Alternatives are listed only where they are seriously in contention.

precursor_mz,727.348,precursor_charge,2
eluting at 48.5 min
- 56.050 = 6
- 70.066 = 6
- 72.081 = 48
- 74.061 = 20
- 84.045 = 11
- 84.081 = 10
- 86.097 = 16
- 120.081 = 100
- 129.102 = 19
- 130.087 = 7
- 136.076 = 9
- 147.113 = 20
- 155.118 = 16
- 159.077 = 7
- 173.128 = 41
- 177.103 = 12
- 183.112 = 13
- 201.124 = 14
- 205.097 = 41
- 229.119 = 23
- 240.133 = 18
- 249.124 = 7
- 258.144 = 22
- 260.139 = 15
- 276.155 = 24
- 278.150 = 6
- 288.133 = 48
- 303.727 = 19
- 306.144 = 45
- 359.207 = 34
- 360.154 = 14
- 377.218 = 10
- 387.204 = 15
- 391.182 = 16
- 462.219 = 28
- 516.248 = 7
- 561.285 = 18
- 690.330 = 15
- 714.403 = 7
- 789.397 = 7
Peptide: FGTVEMVEVADEK (confidence 0.99)
Formula: C63H100N14O23S; Matched intensity: 79%; Bonds covered: 9 of 12; Organism: Fructobacillus tropaeoli; Order taken from the database: F1-G2, V4-M6
Interpreted peaks: 72.08 -> V immonium, 74.06 -> T immonium, 84.05 -> E-18 immonium, 84.08 -> K-17 immonium, 120.08 -> F immonium, 129.10 -> y1-18, 130.09 -> y1-17, 147.11 -> y1, 159.08 -> internal-GT, 173.13 -> internal-TV-28, 177.10 -> a2, 183.11 -> internal-TV-18, 201.12 -> internal-TV, 205.10 -> b2, 229.12 -> internal-VE, 258.14 -> y2-18, 276.16 -> y2, 278.15 -> a3, 288.13 -> b3-18, 306.14 -> b3, 387.20 -> b4-18, 391.18 -> y3, 462.22 -> y4, 516.25 -> b5-18, 561.29 -> y5, 690.33 -> y6, 789.40 -> y7

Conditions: The sample was taken from Fructobacillus tropaeoli. The sample: strain: CRL 2034; material: cell-free extract; medium: MRSf; time: 24 h growth; extract: size-exclusion chromatography selenium peak fraction, trypsin digest. Digestion enzyme: trypsin. Spectra were acquired by HCD fragmentation; the instrument was Q Exactive HF.